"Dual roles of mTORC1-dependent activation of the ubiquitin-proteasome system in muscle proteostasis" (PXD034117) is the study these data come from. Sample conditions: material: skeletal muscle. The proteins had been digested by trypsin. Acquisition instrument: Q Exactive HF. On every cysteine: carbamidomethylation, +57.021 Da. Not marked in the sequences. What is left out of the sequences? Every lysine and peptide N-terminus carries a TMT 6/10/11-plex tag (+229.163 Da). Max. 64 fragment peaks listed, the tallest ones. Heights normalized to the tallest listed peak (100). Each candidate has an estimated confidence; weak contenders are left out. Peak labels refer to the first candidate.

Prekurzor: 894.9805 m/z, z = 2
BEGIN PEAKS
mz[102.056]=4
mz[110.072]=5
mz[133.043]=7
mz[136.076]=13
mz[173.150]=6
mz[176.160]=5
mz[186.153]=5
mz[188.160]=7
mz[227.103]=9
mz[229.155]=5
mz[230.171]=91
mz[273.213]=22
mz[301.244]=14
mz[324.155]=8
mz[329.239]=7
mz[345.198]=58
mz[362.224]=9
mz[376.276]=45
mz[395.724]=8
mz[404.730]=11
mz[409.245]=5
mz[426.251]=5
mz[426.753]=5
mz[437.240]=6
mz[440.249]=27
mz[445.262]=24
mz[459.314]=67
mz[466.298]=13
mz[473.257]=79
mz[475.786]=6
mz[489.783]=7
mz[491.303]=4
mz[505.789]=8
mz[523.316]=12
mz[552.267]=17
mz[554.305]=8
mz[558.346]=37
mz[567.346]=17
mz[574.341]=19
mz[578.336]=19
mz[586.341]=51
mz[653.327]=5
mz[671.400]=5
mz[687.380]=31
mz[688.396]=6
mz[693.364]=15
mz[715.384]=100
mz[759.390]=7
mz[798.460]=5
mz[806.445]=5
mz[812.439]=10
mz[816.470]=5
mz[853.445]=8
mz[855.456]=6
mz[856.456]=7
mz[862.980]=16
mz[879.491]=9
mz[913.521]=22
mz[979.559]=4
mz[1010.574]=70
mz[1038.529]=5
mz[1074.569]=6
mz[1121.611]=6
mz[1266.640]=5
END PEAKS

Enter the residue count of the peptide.
The peptide is 11 residues long.

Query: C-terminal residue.
K, lysine.

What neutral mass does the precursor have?
The m/z less the proton mass (1.00728), all multiplied by 2, is 1787.946 Da.

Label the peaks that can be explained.
y1 at 376.276 | y2 at 523.316 | y7 at 1074.569 | b1 at 345.198 | b2 at 473.257 | b3 at 586.341 | b4 at 715.384 | b5 at 812.439 | b7 at 1038.529 | b9 at 1266.640 | y2-CH4SO at 459.314 | y3-CH4SO at 574.341 | y5-CH4SO at 816.470 | y6-CH4SO at 913.521 | y7-CH4SO at 1010.574 | a2 at 445.262 | a3 at 558.346 | parent-CH4SO²⁺ at 862.980 | int EPP at 324.155 | int LEPP at 437.240 | int PPEID at 552.267 | E immonium at 102.056 | intact tag at 230.171

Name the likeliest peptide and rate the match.
DQLEPPEIDM[+15.9949]K (prob. 0.99)

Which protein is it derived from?
Titin (Ttn, A2ASS6), residues 28258 to 28268.

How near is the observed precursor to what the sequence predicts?
Expected m/z 894.9763; deviation +4.7 ppm.

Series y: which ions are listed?
y1, y2 and y7.

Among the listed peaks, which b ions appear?
b1, b2, b3, b4, b5, b7 and b9.